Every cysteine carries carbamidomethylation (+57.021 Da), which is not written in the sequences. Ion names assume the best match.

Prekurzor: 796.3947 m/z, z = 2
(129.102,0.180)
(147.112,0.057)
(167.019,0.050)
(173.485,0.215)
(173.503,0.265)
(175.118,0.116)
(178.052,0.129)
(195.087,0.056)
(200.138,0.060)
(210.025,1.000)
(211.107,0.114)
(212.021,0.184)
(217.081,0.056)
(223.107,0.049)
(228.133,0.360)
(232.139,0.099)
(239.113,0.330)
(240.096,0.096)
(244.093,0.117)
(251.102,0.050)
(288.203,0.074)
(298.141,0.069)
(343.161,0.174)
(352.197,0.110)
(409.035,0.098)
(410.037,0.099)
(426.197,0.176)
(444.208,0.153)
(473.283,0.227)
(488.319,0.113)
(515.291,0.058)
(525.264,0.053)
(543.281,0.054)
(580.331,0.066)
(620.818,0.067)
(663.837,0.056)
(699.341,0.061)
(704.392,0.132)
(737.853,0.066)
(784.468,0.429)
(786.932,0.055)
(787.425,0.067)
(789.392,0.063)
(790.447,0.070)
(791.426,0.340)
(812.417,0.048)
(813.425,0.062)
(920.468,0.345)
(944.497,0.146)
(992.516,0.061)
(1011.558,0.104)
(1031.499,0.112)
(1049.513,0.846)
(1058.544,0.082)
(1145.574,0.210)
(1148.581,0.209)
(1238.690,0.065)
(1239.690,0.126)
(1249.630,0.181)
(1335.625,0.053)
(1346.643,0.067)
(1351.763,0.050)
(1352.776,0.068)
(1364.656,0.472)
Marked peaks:
175.12: y1
200.14: a2
211.11: b2-17
217.08: int. DT
228.13: b2
244.09: int. QD
288.20: y2
343.16: b3
426.20: b4-18
444.21: b4
488.32: y4
525.26: y9^2
543.28: b5
704.39: y6
737.85: y13-18^2
791.43: y7
920.47: y8
1031.50: y9-18
1049.51: y9
1148.58: y10
1249.63: y11
1346.64: y12-18
1364.66: y12
ID: VQDTVEESSESILR
Confidence in the match: 99%
Other contenders: n/a
PTMs: none
Theoretical neutral mass: 1590.7737 Da
Precursor error: +0.7 ppm
Share of listed intensity explained: 45%
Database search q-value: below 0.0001
Organism: Mus musculus
Neutral mass: 1590.775 Da
Order not shown by the fragments: V1-Q2, S9-E10, S11-I12

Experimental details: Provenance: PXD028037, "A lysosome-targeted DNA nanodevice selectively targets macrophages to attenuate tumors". The specimen is from Mus musculus. Digestion protease: trypsin. MS2 spectra: HCD, acquired on Orbitrap Fusion Lumos.